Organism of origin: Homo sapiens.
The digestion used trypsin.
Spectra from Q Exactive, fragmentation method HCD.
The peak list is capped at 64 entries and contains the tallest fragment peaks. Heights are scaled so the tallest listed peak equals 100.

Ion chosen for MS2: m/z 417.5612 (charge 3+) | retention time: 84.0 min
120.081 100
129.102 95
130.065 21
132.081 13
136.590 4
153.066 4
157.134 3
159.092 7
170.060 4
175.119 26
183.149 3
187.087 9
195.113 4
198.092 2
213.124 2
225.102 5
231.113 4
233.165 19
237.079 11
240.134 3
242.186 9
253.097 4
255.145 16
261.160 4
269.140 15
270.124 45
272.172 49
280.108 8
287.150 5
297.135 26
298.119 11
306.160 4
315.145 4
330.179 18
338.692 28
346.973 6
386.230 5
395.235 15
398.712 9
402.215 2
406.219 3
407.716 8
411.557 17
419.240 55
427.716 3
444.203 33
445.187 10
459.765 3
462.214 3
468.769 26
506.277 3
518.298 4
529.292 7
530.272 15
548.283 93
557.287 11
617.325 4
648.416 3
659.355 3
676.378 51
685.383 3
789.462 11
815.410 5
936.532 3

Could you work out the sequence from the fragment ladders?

Precursor (3+) at m/z 417.5612: neutral mass 1249.662 Da.

The y ions, taken from the C-terminus, build up from water plus a proton (19.018):
y1 175.119: +156.101 = R
y2 272.172: +97.053 = P
y3 419.240: +147.068 = F
y4 548.283: +129.043 = E
y5 676.378: +128.095 = K
y6 789.462: +113.084 = L/I
y7 936.532: +147.070 = F
Step from the last y ion to MH+: 314.14 = possibly Q + W

Reading from the N-terminal end, the b series starts at a proton (1.007):
b2 315.145: +314.138 = possibly Q + W
b3 462.214: +147.069 = F

Sequence with mass gaps: <gap 314.138>FLKEFPR. Read L as L or I.

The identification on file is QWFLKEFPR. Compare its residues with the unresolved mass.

Gap 314.138 -> QW (314.138)
Whole peptide: calculated 1249.661 Da, measured 1249.662.

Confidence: 99%
Annotation:
175.119,y1
272.172,y2
136.590,y2++
419.240,y3
548.283,y4
676.378,y5
338.692,y5++
789.462,y6
395.235,y6++
936.532,y7
468.769,y7++
315.145,b2
462.214,b3
255.145,y2-NH3
402.215,y3-NH3
530.272,y4-H2O
659.355,y5-NH3
330.179,y5-NH3++
386.230,y6-H2O++
459.765,y7-H2O++
297.135,b2-H2O
298.119,b2-NH3
444.203,b3-H2O
445.187,b3-NH3
557.287,b4-H2O
685.383,b5-H2O
815.410,b6-NH3
407.716,b6-H2O++
287.150,a2
411.557,parent-H2O+++
233.165,int. FL-CO
242.186,int. LK
261.160,int. FL
518.298,int. FLKE
120.081,imm F
159.092,imm W